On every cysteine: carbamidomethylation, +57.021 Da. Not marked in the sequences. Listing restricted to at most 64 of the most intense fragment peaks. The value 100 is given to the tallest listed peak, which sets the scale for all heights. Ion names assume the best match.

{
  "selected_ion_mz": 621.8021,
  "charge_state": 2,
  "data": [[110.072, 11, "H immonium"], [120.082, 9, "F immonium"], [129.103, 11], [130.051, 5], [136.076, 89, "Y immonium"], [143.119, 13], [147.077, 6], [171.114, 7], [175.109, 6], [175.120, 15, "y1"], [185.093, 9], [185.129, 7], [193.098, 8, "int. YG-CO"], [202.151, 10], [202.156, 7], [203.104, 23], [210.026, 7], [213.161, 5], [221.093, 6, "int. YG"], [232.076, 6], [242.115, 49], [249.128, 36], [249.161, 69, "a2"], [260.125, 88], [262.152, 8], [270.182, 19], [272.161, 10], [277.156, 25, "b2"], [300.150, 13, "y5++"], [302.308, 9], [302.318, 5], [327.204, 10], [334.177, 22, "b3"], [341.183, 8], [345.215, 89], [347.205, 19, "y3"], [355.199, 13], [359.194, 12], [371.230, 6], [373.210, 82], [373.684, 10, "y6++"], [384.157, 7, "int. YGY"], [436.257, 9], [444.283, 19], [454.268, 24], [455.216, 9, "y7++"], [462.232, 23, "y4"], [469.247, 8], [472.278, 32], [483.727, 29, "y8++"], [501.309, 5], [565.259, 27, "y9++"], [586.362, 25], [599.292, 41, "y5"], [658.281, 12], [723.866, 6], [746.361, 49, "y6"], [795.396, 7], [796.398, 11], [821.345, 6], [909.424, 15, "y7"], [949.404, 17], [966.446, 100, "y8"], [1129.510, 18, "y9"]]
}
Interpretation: LYGYFHDATR
Est. probability: 99%
Elemental formula: C58H79N15O16
Cleavages seen: 8 of 9
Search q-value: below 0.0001
Protein match: Aurora kinase A (AURKA, Q2TA06)
Position in protein: 196-205
Taxon: Bos taurus
Measured neutral mass: 1241.590 Da
Residues whose order the peaks leave open: A8-T9

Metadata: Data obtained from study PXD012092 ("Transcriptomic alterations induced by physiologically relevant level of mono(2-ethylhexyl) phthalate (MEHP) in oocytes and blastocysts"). The sample comes from Bos taurus. Recorded for this sample: material: in vitro matured oocytes (pool of 200). The sample was digested using trypsin. Run on Q Exactive.